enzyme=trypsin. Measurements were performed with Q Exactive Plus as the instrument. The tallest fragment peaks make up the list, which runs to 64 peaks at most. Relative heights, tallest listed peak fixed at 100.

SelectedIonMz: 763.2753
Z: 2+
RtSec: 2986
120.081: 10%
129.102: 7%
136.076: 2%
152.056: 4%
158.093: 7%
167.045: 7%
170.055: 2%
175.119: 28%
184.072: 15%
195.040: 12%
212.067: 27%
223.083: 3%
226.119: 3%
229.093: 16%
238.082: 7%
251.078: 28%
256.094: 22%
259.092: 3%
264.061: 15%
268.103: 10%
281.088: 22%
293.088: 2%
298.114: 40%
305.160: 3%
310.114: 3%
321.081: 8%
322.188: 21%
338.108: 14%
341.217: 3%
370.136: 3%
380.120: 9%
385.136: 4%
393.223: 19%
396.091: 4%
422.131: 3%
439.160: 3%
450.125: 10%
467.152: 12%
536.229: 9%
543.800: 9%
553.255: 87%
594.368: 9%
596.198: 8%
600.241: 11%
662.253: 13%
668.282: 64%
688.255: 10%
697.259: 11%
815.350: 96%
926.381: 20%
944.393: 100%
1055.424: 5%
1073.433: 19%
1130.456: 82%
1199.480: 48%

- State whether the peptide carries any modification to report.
  Yes, record phosphorylation on S3 and carbamidomethylation on C9.

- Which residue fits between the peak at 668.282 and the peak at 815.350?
  Here the gap is 147.068, a match for phenylalanine (F) with its residue mass of 147.068.

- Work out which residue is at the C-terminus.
  R = arginine.

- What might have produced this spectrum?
  NNS[+79.9663]GEEFDC[+57.0215]AFR
How sure: 0.99

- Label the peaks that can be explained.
    175.119 y1
  322.188 y2
  393.223 y3
  553.255 y4
  668.282 y5
  815.350 y6
  944.393 y7
  1073.433 y8
  1130.456 y9
  229.093 b2
  396.091 b3
  158.093 y1-NH3
  305.160 y2-NH3
  536.229 y4-NH3
  926.381 y7-H2O
  1055.424 y8-H2O
  1199.480 y10-H3PO4
  600.241 y10-H3PO4++
  212.067 b2-NH3
  298.114 b3-H3PO4
  259.092 EE internal
  120.081 imm. F

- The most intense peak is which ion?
  That peak, m/z 944.393, is y7: the last 7 residues (EFDCAFR), charge 1+.

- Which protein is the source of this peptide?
  RNA cytosine C(5)-methyltransferase NSUN2 (NSUN2, Q08J23), residues 591 to 602.

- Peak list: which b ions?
  b2 and b3.

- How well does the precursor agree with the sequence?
  Since the calculated m/z is 763.2743, the error works out to +1.3 ppm.